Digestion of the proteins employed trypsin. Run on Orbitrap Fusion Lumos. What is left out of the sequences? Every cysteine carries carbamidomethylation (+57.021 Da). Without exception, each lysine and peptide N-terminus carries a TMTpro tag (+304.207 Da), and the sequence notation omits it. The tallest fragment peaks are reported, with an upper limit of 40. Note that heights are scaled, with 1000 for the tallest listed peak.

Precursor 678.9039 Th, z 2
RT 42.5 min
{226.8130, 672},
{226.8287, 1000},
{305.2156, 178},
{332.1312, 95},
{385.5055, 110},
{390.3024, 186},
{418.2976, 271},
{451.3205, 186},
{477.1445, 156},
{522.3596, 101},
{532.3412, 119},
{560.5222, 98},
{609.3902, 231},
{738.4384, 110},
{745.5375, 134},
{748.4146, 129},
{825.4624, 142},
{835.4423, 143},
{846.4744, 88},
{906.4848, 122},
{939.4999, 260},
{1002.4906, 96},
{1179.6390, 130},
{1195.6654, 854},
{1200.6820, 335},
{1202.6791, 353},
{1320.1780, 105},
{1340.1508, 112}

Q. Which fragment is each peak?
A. whole tag = 305.22, a1 = 390.30, b1 = 418.30, y1 = 451.32, y2 = 522.36, b2 = 532.34, y3 = 609.39, y4 = 738.44, b4 = 748.41, y5 = 825.46, b5 = 835.44, b6 = 906.48, y6 = 939.50

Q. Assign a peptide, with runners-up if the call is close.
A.
1. LNSESAK - confident

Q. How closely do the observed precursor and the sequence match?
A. The deviation from the calculated m/z of 678.9026 is +2.0 ppm.

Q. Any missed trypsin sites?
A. None were missed.

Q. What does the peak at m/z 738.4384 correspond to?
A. Ion: y4. m/z: 738.4384. Corresponds to the last 4 residues (ESAK), charge 1+.